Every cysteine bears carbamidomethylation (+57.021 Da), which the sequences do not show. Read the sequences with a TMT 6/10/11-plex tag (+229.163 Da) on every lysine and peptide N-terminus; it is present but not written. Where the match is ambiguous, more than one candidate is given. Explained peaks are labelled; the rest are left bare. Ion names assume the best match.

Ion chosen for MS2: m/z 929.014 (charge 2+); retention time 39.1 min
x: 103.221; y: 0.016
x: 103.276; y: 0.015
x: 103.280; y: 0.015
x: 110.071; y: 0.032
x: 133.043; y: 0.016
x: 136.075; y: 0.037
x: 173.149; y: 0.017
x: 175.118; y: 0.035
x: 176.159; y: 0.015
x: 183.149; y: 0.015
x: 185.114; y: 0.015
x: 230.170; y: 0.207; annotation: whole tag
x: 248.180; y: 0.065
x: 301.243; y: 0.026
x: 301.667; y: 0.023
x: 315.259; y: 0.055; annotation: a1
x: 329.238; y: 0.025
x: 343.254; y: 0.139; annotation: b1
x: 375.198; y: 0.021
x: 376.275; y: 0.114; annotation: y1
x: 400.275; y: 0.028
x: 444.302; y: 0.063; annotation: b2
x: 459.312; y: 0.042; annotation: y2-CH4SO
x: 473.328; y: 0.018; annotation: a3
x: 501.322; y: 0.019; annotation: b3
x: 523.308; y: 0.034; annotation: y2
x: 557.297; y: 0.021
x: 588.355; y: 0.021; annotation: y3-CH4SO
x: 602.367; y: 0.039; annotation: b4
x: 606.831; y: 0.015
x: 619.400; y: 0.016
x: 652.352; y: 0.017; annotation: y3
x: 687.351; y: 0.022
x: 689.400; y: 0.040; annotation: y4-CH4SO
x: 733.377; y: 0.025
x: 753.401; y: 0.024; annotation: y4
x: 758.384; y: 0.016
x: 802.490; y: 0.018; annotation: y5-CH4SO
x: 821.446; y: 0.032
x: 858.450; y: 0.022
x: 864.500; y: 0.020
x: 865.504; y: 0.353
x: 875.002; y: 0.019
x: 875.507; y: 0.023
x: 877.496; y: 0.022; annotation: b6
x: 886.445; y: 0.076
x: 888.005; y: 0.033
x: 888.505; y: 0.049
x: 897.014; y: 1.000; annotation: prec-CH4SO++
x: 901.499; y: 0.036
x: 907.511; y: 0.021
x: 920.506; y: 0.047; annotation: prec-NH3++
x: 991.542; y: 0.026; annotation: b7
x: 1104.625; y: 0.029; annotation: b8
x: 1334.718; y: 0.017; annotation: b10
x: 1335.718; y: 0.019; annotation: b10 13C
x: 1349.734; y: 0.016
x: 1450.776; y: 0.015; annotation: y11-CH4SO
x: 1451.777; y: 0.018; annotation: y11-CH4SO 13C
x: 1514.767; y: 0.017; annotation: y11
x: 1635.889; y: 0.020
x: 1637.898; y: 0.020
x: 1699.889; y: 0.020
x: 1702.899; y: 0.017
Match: ITGTFQNITEM[+15.9949]K, probability 0.99
Modified residues: oxidation on M11 | Monoisotopic mass: 1856.0119 Da | Bonds covered: 10 of 11 | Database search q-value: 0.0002 | Measured neutral mass: 1856.013 Da

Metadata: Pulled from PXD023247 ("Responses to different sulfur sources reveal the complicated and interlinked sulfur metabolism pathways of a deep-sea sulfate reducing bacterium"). Sample from Oceanidesulfovibrio marinus. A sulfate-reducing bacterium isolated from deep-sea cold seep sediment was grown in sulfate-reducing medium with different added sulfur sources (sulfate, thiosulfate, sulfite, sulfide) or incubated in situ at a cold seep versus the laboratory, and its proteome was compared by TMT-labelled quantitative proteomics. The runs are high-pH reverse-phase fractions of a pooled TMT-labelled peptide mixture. Digestion enzyme: trypsin. For these measurements the instrument was Q Exactive Plus and fragmentation was done by HCD.